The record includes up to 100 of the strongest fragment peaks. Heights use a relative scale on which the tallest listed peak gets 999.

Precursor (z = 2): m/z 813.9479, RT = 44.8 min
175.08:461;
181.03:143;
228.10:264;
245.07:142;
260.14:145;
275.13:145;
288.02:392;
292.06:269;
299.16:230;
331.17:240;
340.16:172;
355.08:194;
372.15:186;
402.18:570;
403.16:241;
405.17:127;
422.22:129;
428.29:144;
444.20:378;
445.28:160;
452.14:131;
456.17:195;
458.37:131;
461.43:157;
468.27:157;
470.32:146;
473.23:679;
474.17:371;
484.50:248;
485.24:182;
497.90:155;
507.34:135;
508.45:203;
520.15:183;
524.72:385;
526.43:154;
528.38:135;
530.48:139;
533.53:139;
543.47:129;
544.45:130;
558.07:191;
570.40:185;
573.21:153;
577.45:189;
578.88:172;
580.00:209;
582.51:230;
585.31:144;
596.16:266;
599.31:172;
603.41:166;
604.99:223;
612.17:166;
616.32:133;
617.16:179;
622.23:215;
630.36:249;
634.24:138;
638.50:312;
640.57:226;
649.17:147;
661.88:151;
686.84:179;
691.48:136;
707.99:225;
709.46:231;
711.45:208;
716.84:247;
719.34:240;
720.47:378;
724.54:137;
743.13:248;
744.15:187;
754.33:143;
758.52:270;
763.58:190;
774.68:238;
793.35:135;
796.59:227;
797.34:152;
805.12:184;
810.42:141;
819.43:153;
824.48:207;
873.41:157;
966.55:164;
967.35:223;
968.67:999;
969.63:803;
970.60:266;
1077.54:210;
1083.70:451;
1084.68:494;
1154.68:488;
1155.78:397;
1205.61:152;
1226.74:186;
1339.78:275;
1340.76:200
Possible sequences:
  (carb)-MLNAADPIQSVIALK - strong
Elemental formula: C71H123N19O22S
Bond coverage: 11 of 14
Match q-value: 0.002
Neutral mass: 1625.881 Da
Residues the ladder does not order: P7-I8, A13-K15
Peak labels: 175.08 b1; 260.14 a2 or y2; 288.02 b2; 331.17 y3; 402.18 b3; 444.20 y4; 456.17 b4-17; 473.23 b4; 543.47 y5; 630.36 y6; 758.52 y7; 805.12 parent-18^2; 968.67 y9; 1083.70 y10; 1154.68 y11; 1155.78 y11 M+1; 1339.78 y13; 1340.76 y13 M+1

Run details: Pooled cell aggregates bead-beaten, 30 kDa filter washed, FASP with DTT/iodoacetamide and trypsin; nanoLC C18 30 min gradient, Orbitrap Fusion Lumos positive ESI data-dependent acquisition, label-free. Conditions of this sample: organism: enrichment culture (Acetobacterium wieringae and Comamonas sp.); material: cells; medium: H2/bicarbonate minimal medium; treatment: no isoprene; time: 10 days. Digested with trypsin. Acquired on Orbitrap Fusion Lumos with HCD. Expect fragment mass errors of up to 0.5 m/z.